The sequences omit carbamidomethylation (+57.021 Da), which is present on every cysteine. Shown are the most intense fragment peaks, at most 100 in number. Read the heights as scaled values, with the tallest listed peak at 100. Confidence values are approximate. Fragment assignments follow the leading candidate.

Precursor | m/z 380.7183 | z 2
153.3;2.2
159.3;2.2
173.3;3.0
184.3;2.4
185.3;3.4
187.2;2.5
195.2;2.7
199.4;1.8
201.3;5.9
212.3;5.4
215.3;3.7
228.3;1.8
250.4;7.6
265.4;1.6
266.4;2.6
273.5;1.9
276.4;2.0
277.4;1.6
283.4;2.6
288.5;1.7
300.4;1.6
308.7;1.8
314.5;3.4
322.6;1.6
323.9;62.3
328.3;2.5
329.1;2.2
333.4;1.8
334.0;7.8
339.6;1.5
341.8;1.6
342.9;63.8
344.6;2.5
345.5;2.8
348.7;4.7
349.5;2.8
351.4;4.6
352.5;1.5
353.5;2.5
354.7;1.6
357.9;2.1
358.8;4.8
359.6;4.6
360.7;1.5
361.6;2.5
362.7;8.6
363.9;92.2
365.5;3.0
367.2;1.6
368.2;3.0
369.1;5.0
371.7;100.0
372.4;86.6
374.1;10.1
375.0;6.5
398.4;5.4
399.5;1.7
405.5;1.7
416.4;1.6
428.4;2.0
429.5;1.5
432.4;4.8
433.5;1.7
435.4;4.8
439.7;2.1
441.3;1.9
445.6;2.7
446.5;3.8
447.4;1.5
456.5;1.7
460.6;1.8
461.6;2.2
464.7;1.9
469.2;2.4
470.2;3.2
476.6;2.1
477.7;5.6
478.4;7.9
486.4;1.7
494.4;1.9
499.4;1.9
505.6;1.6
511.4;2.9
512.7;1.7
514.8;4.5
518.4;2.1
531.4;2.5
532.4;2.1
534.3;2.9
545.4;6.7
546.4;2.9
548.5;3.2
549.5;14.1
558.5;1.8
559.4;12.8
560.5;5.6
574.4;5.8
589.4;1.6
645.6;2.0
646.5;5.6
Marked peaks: 371.7 p-18(2+), 323.9 y6(2+), 549.5 y5, 478.4 y4, 646.5 y6, 212.3 b2, 398.4 b4, 511.4 b5, 195.2 b2-17, 531.4 y5-18, 184.3 a2, 153.3 y1, 399.5 b4 M+1
Potential peptides:
1. NPADLPK[Label:13C(6)], 95%
Elemental formula: C27[13C]6H55N9O11
Calculated monoisotopic mass: 759.4222 Da
Precursor mass error: -0.2 ppm
Backbone bonds with an ion: 6 of 6
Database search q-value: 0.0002
Protein match: Elongation factor 2 (EEF2, P13639)
Position in protein: 513-519
Protein's organism: Homo sapiens
Residues whose order the peaks leave open: none

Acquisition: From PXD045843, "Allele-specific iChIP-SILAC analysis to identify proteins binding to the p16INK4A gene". The sample derives from Homo sapiens. The sample: strain: HCT116; material: cells; treatment: anti-FLAG immunoprecipitation (iChIP of p16INK4A locus). Protease used: trypsin. The peptide ions were fragmented by CID; the mass spectrometer was LTQ Orbitrap Velos. Fragments were measured at unit resolution, so match them within 0.5 m/z.